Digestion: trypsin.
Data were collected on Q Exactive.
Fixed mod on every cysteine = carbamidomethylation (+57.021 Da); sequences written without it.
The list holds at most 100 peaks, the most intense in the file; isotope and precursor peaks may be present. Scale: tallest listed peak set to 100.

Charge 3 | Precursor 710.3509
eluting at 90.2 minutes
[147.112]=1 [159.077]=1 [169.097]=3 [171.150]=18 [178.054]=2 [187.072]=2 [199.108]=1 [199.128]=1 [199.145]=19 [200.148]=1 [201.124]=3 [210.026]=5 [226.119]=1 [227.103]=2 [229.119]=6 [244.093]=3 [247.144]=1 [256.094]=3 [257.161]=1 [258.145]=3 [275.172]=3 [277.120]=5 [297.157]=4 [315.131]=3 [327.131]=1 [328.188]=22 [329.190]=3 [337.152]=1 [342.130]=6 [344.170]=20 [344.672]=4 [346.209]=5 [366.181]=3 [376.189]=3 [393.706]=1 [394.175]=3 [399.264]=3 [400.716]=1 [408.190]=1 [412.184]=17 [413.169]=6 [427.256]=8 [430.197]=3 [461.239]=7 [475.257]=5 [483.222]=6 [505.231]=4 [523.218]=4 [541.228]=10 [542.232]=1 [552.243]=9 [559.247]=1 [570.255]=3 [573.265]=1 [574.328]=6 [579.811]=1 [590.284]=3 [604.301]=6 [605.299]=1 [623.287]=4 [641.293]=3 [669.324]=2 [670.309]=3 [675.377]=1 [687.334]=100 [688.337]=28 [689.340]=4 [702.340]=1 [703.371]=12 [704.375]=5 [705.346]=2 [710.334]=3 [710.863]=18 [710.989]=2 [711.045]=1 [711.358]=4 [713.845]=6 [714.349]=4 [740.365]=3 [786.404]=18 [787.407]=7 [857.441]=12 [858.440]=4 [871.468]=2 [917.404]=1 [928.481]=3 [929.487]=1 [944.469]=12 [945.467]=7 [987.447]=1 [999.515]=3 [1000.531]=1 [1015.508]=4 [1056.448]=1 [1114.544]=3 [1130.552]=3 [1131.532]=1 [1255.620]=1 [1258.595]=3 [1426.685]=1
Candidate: VVEVFEPAGADASAVPEDAQK, very strong, 99%
Calculated monoisotopic mass: 2128.0324 Da
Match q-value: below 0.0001
Measured neutral mass: 2128.031 Da
Residues the ladder does not order: P7-A8
Assigned peaks: {"147.112": "y1", "159.077": "internal-AS", "169.097": "internal-PA", "171.150": "a2", "187.072": "internal-AD", "199.108": "internal-EP-CO", "199.145": "b2", "200.148": "b2 isotope", "201.124": "internal-VE-CO", "226.119": "internal-PAG", "227.103": "internal-EP", "229.119": "internal-VE", "244.093": "internal-GAD", "247.144": "internal-VF", "257.161": "y2-H2O", "258.145": "y2-NH3", "275.172": "y2", "277.120": "internal-FE", "297.157": "internal-PAGA", "315.131": "internal-DAQ", "328.188": "b3", "329.190": "b3 isotope", "342.130": "internal-PED", "344.170": "y6++", "344.672": "y6++ isotope", "346.209": "y3", "376.189": "internal-EVF", "393.706": "y7++", "399.264": "a4", "412.184": "internal-PAGAD", "413.169": "internal-PEDA", "427.256": "b4", "461.239": "y4", "475.257": "internal-VEVF", "483.222": "internal-PAGADA", "505.231": "internal-EVFE", "541.228": "internal-PEDAQ", "542.232": "internal-PEDAQ isotope", "574.328": "b5", "590.284": "y5", "669.324": "y6-H2O", "670.309": "y6-NH3", "675.377": "a6", "687.334": "y6", "688.337": "y6 isotope", "689.340": "y6 2nd isotope", "703.371": "b6", "704.375": "b6 isotope", "713.845": "y15++", "714.349": "y15++ isotope", "786.404": "y7", "787.407": "y7 isotope", "857.441": "y8", "858.440": "y8 isotope", "871.468": "b8", "928.481": "b9", "929.487": "b9 isotope", "944.469": "y9", "945.467": "y9 isotope", "999.515": "b10", "1015.508": "y10", "1114.544": "b11", "1258.595": "y13", "1426.685": "y15"}